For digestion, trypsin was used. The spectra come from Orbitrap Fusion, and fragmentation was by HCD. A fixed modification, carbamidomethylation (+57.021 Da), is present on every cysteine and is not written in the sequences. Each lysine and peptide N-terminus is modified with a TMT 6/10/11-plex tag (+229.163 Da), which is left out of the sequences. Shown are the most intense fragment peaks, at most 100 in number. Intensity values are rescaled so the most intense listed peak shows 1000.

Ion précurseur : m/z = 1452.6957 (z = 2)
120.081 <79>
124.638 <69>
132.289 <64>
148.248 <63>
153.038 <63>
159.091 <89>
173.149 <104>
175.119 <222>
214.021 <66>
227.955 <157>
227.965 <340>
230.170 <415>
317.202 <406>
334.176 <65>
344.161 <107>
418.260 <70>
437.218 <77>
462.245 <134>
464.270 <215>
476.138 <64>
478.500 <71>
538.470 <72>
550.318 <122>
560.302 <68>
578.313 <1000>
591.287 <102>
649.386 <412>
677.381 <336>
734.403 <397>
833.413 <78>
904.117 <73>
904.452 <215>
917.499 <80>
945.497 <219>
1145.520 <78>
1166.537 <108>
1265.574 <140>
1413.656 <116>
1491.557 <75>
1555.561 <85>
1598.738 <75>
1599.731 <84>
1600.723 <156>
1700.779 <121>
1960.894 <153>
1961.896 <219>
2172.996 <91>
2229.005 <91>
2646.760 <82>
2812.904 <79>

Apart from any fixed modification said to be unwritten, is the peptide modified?
No, there is none to report.

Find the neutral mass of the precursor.
Multiplying (m/z − 1.00728) by 2 gives a neutral mass of 2903.377 Da.

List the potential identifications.
SFNVGPNPYTWFTMEALEETWR
Confidence: 99%
Other contenders: none in contention

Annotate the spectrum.
immonium F	120.081
immonium W	159.091
y1+	175.119
intact tag	230.170
b1+	317.202
y3+	462.245
b2+	464.270
a3+	550.318
b3-H2O+	560.302
b3+	578.313
y4+	591.287
a4+	649.386
b4+	677.381
b5+	734.403
y6+	833.413
y7+	904.452
a7+	917.499
b7+	945.497
y10+	1265.574
y12+	1598.738
y12+ 13C	1599.731
y12+ 13C2	1600.723

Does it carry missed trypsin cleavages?
None.